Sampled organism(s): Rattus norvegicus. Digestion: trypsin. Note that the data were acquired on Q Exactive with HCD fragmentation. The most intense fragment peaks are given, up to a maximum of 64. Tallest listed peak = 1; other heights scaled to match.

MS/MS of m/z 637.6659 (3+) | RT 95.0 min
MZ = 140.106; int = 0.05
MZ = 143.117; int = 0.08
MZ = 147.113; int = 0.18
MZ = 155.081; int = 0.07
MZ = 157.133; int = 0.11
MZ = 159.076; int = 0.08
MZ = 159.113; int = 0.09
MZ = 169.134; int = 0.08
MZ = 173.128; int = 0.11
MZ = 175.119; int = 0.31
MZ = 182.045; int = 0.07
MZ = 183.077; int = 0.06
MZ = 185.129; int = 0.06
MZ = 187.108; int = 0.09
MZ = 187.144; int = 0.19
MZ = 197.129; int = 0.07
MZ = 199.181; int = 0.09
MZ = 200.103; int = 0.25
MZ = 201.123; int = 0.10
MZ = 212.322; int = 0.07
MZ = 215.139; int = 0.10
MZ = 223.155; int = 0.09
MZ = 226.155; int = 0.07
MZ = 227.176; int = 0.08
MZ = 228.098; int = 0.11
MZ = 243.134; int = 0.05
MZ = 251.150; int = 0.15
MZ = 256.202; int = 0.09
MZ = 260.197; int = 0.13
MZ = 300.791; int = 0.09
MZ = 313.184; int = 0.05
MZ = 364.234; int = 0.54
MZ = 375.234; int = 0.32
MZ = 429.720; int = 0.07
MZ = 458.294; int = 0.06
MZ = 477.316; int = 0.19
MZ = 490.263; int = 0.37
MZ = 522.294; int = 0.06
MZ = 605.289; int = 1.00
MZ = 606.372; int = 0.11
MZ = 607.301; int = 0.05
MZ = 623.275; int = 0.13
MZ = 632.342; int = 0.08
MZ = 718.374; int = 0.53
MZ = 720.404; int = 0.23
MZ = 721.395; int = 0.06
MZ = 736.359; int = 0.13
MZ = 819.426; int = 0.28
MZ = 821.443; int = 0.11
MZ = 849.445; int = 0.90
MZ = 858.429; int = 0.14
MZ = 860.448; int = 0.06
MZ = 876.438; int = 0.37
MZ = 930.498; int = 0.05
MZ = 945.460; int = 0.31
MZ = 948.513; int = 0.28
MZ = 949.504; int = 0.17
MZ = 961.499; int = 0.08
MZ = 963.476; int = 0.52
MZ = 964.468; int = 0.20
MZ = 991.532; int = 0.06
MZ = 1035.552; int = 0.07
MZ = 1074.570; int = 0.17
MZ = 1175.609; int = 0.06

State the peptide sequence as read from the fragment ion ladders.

The precursor m/z of 637.6659 at charge 3+ translates to a neutral mass of 1909.976 Da.

y series | from C-terminus | start H2O + H+ (19.018):
y1 175.119: +156.101 = R
y3 375.234: +200.115 = a gap consistent with L/I + S, or T + V
y4 490.263: +115.029 = D
y5 605.289: +115.026 = D
y6 718.374: +113.085 = L/I
y7 819.426: +101.052 = T
y8 876.438: +57.012 = G
y9 963.476: +87.038 = S
Step from the final y ion to the whole peptide (MH+): 947.51 = unidentified residues

b series, read from the N-terminus, starting from a proton (1.007):
b2 227.176: +226.169 = maybe L/I + L/I
b3 364.234: +137.058 = H
b4 477.316: +113.082 = L/I
b(n) 720.404: +243.088 = a gap consistent with D + Q, or E + N, or G + W
b(n) 849.445: +129.041 = E
b(n) 948.513: +99.068 = V
b(n) 1035.552: +87.039 = S

So far the sequence reads <gap 226.169>HL<gap 243.088>EVSGTLDD<gap 200.115>R, with masses in place of the unread parts. Any L could be I.

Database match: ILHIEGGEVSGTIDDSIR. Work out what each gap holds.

226.169 Da is IL, whose residues add up to 226.168.
243.088 Da is EGG, whose residues add up to 243.086.
200.115 Da is SI, whose residues add up to 200.116.
The whole peptide comes to 1909.975 Da, against 1909.976 measured.

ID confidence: 99%
Assignments: int GT = 159.076 | int VS-CO = 159.113 | int SI-CO = 173.128 | y1+ = 175.119 | int VS = 187.108 | int TI-CO = 187.144 | int TI-H2O = 197.129 | a2+ = 199.181 | int SI = 201.123 | int TI = 215.139 | int LH-CO = 223.155 | b2+ = 227.176 | int IE = 243.134 | int LH = 251.150 | b3+ = 364.234 | y3+ = 375.234 | y8-H2O++ = 429.720 | b4+ = 477.316 | y4+ = 490.263 | y5+ = 605.289 | y6+ = 718.374 | b7+ = 720.404 | y7+ = 819.426 | b8+ = 849.445 | y8-H2O+ = 858.429 | y8+ = 876.438 | b9-H2O+ = 930.498 | y9-H2O+ = 945.460 | b9+ = 948.513 | y9+ = 963.476 | b10+ = 1035.552 | b11-H2O+ = 1074.570 | b12-H2O+ = 1175.609